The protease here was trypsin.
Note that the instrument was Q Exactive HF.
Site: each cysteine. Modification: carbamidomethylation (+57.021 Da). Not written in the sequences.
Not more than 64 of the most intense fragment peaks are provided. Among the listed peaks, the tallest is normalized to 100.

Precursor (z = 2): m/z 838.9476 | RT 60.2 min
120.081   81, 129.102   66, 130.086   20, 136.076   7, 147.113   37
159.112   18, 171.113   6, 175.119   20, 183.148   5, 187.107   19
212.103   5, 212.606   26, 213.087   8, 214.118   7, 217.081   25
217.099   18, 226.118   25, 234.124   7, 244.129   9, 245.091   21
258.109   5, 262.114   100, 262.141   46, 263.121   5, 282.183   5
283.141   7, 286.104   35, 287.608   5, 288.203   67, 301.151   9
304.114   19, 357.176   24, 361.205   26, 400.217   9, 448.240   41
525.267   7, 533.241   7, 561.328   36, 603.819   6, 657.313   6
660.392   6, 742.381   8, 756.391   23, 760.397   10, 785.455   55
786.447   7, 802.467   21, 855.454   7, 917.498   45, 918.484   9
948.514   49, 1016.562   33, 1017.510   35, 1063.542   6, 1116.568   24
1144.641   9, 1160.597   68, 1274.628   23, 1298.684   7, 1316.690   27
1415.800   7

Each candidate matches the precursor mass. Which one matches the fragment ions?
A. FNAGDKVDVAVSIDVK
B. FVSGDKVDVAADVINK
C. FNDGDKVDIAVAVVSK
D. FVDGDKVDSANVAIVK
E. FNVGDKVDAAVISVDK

Option E: FNVGDKVDAAVISVDK.

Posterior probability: 0.99
Identified fragments: [(147.113, "y1 +K"), (262.141, "y2 +D"), (361.205, "y3 +V"), (448.240, "y4 +S"), (561.328, "y5 +I"), (660.392, "y6 +V"), (802.467, "y8 +AA"), (917.498, "y9 +D"), (1016.562, "y10 +V"), (1144.641, "y11 +K"), (1415.800, "y14 +VGD"), (262.114, "b2 +FN"), (533.241, "b5 +VGD"), (760.397, "b7 +KV"), (1017.510, "b10 +DAA"), (1116.568, "b11 +V"), (1316.690, "b13 +IS"), (129.102, "y1-18"), (130.086, "y1-17"), (244.129, "y2-18"), (785.455, "y8-17"), (245.091, "b2-17"), (742.381, "b7-18"), (1298.684, "b13-18"), (234.124, "a2"), (159.112, "internal-SV-28"), (171.113, "internal-AV"), (187.107, "internal-SV"), (214.118, "internal-NV"), (258.109, "internal-DAA"), (301.151, "internal-GDK"), (357.176, "internal-VDAA"), (400.217, "internal-VGDK"), (120.081, "Imm-F")]